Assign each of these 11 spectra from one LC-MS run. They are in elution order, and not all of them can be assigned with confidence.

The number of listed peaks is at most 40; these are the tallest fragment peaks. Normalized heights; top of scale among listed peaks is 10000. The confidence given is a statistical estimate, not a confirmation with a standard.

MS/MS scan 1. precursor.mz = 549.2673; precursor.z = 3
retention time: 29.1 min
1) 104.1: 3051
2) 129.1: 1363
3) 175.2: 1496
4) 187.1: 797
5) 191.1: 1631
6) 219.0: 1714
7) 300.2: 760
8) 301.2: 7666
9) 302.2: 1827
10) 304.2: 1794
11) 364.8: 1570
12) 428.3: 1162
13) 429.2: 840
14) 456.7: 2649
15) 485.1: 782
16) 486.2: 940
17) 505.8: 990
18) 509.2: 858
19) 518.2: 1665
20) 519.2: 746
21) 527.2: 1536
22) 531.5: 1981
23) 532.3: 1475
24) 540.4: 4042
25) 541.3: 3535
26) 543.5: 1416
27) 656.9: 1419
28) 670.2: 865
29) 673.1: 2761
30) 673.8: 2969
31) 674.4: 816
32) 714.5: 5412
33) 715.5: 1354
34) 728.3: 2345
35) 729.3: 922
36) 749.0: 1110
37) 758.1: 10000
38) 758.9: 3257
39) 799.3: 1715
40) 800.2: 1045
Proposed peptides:
* MSN(deam)GNDKVAPSKDPGK: leaning
* MSNGN(deam)DKVAPSKDPGK: doubtful
Localization is not certain.
Peak annotations, assuming the first: y3 (301.2); y7 (728.3); y7^2 (364.8); y8 (799.3); y9^3 (300.2); y13^2 (656.9); y14^2 (714.5); y15^2 (758.1); b2 (219.0); b13^2 (673.8); y1-H2O (129.1); y2-NH3 (187.1); y5-NH3 (527.2); y15-H2O^2 (749.0); a2 (191.1); immonium M (104.1); y7 M+1 (729.3); y8 M+1 (800.2)

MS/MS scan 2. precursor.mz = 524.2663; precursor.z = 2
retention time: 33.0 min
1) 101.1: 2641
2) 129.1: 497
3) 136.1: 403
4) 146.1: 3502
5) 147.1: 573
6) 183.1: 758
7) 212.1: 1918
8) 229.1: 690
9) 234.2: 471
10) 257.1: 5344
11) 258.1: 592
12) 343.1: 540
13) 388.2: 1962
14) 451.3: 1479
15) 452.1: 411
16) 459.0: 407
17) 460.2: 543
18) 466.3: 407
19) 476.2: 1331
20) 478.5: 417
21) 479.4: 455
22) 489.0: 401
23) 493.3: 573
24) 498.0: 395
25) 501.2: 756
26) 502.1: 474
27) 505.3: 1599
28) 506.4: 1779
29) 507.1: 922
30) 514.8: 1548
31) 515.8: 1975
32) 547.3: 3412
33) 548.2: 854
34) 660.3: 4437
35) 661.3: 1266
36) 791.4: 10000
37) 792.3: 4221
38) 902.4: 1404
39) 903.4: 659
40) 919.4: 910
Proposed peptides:
* (cam)-AQMLANQSK: fairly confident
Peak annotations: y2 (234.2); y4 (476.2); y5 (547.3); y6 (660.3); y7 (791.4); y8 (919.4); y8^2 (460.2); b2 (257.1); b3 (388.2); b4 (501.2); y8-NH3 (902.4); y8-H2O^2 (451.3); a1 (101.1); a2 (229.1); y5 M+1 (548.2); y6 M+1 (661.3); y7 M+1 (792.3); y8-NH3 M+1 (903.4)

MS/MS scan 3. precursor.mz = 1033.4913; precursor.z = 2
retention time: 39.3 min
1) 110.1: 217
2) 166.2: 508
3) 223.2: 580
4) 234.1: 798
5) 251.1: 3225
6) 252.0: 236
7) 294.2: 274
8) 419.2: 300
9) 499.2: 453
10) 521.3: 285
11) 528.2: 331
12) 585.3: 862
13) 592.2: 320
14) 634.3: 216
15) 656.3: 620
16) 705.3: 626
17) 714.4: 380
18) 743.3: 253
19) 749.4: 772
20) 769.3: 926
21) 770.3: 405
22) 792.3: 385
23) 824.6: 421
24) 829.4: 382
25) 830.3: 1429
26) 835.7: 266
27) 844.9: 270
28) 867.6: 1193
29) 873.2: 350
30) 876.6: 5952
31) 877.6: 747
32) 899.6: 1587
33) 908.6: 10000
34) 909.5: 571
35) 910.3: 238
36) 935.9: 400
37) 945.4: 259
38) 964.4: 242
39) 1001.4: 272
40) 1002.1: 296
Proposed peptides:
* LHPASGADSKDW(diox)LAGPHM(ox)K: fairly confident
Peak annotations: y2 (294.2); y4 (528.2); y5 (585.3); y6 (656.3); y7 (769.3); y17^2 (908.6); b2 (251.1); b4 (419.2); b7 (634.3); b8 (749.4); b10 (964.4); y17-H2O^2 (899.6); b2-NH3 (234.1); a2 (223.2); immonium H (110.1); y7 M+1 (770.3)

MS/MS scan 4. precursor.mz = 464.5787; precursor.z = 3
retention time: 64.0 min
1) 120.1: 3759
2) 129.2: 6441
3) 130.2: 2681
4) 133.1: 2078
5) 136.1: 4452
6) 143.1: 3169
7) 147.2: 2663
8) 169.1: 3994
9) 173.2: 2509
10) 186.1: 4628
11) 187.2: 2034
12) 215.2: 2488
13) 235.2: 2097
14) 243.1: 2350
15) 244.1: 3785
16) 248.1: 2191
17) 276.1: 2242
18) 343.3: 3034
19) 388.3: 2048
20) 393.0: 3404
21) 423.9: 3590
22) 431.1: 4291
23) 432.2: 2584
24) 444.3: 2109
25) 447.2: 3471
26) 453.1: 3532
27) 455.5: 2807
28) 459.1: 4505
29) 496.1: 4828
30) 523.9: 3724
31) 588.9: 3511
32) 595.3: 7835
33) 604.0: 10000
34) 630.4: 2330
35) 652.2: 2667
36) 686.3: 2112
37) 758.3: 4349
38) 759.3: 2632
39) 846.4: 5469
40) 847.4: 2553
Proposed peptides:
* GQC(cam)SISQ(deam)ELKLK: fairly confident
Peak annotations: y1 (147.2); y3 (388.3); y5 (630.4); y7 (846.4); y7^2 (423.9); y9^2 (523.9); y10^2 (604.0); b2 (186.1); y1-H2O (129.2); y2-NH3 (243.1); y7 M+1 (847.4)

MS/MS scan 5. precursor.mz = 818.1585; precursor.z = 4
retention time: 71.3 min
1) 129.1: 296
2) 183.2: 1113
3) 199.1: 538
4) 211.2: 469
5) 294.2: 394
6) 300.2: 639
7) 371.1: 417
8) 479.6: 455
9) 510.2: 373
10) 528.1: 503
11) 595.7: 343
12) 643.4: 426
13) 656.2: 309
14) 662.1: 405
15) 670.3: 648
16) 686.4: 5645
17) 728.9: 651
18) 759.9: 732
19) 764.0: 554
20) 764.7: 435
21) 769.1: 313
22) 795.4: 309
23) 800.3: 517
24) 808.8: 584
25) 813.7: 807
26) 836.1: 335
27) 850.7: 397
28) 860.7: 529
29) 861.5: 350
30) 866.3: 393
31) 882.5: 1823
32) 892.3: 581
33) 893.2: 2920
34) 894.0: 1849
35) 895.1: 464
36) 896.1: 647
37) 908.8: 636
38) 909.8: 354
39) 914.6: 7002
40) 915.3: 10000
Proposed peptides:
* ESTPIPPAAENKLHPASGADSKDWLAGPHM(ox)K as its M+1 isotope: fairly confident
Peak annotations: y2 (294.2); y6 (656.2); y11^2 (643.4); y17^2 (892.3); y25^3 (882.5); y1-H2O (129.1); b2-H2O (199.1); b3-H2O (300.2); y26^3 or b27^3 (914.6); precursor-H2O^4 (813.7)

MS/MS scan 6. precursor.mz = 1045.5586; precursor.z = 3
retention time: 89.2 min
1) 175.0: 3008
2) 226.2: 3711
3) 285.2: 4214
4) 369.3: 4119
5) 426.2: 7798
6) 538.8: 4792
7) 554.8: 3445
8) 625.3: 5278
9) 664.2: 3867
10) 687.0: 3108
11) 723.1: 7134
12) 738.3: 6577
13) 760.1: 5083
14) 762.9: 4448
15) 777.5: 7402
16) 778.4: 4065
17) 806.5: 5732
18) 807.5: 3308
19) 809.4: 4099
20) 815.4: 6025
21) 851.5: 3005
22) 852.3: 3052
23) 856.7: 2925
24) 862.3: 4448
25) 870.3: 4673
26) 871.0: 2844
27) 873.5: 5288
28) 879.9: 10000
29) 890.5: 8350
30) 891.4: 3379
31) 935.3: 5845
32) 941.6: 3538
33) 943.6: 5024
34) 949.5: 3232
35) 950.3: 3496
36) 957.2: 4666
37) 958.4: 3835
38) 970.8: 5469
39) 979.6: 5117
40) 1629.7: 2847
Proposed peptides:
* QRHELLLGAGSGPGAGQQQATPGALLQAGPPR as its M+1 isotope: fairly confident
Peak annotations: y1 (175.0); y3 (369.3); y4 (426.2); y6 (625.3); y7 (738.3); y8 (851.5); y10 (979.6); b2 (285.2); b5 (664.2); b6 (777.5); b7 (890.5); b15^2 (723.1); b17 (1629.7); b17^2 (815.4); b19^2 (943.6); b21^3 (687.0); y11^2 or b10^2 (538.8); b18^2 or b27^3 (879.9); b6 M+1 (778.4); b7 M+1 (891.4)

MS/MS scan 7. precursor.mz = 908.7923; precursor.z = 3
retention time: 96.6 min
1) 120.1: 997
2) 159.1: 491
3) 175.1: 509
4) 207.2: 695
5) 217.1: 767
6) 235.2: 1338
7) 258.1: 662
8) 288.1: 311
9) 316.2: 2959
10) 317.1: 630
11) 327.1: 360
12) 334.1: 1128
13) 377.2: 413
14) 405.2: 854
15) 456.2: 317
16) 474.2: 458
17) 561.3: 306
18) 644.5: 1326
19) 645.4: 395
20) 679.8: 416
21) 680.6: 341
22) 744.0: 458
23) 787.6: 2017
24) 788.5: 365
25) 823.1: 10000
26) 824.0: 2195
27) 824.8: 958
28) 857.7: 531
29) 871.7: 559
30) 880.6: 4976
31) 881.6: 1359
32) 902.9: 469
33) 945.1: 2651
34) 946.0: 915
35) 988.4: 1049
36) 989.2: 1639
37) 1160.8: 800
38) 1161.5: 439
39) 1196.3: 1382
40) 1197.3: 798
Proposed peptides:
* FSVASSGLSEN(deam)ASQAPARPLSTNLYR: fairly confident
* FSVASSGLSENASQ(deam)APARPLSTNLYR: doubtful
Localization is not certain.
Peak annotations, assuming the first: y1 (175.1); y11^2 (644.5); y12^2 (679.8); y13^2 (744.0); y14^2 (787.6); y15^2 (823.1); y16^2 (880.6); y17^2 (945.1); y18^2 (988.4); y22^2 (1160.8); y23^2 (1196.3); b2 (235.2); b3 (334.1); b4 (405.2); b2-H2O (217.1); b3-H2O (316.2); b5-H2O (474.2); b6-H2O (561.3); a2 (207.2); precursor-H2O^3 (902.9); immonium F (120.1)

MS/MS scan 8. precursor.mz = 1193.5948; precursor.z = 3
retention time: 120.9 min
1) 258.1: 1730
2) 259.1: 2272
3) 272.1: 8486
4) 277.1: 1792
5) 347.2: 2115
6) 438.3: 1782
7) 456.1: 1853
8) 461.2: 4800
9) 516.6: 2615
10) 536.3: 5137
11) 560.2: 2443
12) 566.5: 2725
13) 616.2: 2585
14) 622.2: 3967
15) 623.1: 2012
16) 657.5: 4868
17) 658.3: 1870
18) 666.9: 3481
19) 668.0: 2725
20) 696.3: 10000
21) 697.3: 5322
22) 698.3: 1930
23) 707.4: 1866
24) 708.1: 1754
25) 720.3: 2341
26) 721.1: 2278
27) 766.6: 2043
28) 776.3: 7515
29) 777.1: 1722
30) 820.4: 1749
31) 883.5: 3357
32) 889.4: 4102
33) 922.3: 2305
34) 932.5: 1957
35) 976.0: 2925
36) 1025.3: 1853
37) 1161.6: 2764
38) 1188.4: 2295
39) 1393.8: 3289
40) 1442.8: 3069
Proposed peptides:
* VDALHC(cam)PPAAVVTVTPSPEGVFSSLQAKPS(ph)PSPR: leaning
* VDALHC(cam)PPAAVVTVTPSPEGVFSSLQAKPSPS(ph)PR: doubtful
Localization is not certain.
Peak annotations, assuming the first: y2 (272.1); y4 (456.1); y6 (720.3); y17^2 (932.5); y18^2 (976.0); y27^2 (1393.8); b5 (536.3); b6 (696.3); b10^2 (516.6); b11^2 (566.5); b15^2 (766.6); y4-H2O (438.3); y17-H3PO4^2 (883.5); a3 (258.1); b12^2 or y17-H2O^3 (616.2); y17^3 or y6-H3PO4 (622.2); b6 M+1 (697.3)

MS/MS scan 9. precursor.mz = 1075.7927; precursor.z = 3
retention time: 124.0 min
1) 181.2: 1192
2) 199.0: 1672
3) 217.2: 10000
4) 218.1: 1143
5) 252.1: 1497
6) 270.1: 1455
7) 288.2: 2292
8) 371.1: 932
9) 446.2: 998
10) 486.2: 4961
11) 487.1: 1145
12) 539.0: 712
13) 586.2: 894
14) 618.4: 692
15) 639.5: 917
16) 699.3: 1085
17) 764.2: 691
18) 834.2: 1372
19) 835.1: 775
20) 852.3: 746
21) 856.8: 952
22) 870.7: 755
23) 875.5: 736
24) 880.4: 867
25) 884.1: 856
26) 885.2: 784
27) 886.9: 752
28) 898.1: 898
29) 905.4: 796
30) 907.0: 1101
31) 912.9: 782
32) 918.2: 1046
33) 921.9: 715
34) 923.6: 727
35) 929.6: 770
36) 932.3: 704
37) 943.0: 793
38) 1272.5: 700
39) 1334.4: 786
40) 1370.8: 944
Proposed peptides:
* TPSC(cam)SADDYADLVFDC(cam)ADSQHSTPVPTAPT: fairly confident
Peak annotations: y2 (217.2); y3 (288.2); y5 (486.2); b2 (199.0); b4 (446.2); b8 (834.2); b23^2 (1272.5); b25^2 (1370.8); y3-H2O (270.1); y4-H2O (371.1); y17-H2O^2 (907.0); b2-H2O (181.2); b6-H2O (586.2); y5 M+1 (487.1); b8 M+1 (835.1)

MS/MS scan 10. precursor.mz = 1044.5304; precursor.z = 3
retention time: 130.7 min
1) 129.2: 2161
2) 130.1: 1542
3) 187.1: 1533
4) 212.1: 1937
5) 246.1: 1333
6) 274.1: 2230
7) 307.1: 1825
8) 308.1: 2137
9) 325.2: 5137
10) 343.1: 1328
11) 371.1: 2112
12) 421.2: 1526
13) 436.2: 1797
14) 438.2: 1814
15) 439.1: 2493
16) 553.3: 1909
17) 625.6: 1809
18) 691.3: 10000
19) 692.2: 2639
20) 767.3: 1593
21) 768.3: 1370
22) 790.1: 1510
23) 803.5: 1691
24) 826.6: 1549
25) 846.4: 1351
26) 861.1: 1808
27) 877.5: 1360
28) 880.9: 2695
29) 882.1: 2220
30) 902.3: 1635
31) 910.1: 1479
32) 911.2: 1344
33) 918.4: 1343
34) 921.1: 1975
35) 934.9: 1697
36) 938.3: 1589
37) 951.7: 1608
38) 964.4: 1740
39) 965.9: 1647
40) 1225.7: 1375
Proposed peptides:
* NPLLDLTALEDKPLDEGYGISSVPSASN(deam)SK: fairly confident
Peak annotations: y4 (436.2); y7 (691.3); y9 (877.5); y9^2 (439.1); y10 (964.4); b2 (212.1); b3 (325.2); b4 (438.2); b5 (553.3); b17^2 (918.4); b3-H2O (307.1); b3-NH3 (308.1); b4-NH3 (421.2); b7 or b14^2 (767.3); b16-NH3^2 or b16-H2O^2 (880.9); y7 M+1 (692.2)

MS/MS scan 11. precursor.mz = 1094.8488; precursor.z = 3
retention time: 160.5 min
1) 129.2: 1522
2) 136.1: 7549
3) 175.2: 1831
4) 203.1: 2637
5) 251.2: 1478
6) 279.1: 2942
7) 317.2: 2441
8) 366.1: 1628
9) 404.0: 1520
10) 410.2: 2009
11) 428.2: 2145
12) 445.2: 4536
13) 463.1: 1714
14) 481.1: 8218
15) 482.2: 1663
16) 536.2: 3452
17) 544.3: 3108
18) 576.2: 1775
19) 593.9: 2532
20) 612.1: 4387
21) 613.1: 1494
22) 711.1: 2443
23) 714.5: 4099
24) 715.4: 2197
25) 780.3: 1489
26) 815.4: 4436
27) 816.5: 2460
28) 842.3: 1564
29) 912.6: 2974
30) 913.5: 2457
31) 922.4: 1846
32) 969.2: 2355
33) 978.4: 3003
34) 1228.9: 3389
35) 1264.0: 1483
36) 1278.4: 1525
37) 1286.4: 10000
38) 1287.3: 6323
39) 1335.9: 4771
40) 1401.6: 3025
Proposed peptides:
* SDYDMVDYLNELRESC(cam)LEAYTGIVQGLK as its M+1 isotope: leaning
* SDYDMVDYLN(deam)ELRESC(cam)LEAYTGIVQGLK: doubtful
Deamidation and a 13C precursor both add about 1 Da.
Peak annotations, assuming the first: y3 (317.2); y4 (445.2); y5 (544.3); y7 (714.5); y8 (815.4); y9 (978.4); y16^2 (912.6); y17^2 (969.2); y21^2 (1228.9); y22^2 (1286.4); y23^2 (1335.9); y24^2 (1401.6); b2 (203.1); b3 (366.1); b4 (481.1); b5 (612.1); b6 (711.1); y4-NH3 (428.2); b4-H2O (463.1); immonium Y (136.1); b4 M+1 (482.2); b5 M+1 (613.1); y7 M+1 (715.4); y8 M+1 (816.5)

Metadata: The sample was digested using trypsin. The technique used to fragment the peptides was HCD. Fragment tolerance: 0.5 m/z.